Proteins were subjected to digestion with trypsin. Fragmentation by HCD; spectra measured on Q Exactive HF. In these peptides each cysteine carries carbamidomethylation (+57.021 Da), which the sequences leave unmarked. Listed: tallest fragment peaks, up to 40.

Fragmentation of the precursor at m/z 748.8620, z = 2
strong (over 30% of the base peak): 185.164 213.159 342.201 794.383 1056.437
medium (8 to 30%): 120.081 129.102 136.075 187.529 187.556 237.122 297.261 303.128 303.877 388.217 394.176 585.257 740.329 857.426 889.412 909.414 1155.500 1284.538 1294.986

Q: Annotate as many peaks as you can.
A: 394.176 -> y3; 794.383 -> y7; 909.414 -> y8; 1056.437 -> y9; 1155.500 -> y10; 1284.538 -> y11; 213.159 -> b2; 342.201 -> b3; 129.102 -> y1-H2O; 185.164 -> a2; 120.081 -> imm. F

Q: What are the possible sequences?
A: LVEVM[Oxidation]DPGFVCSK 99%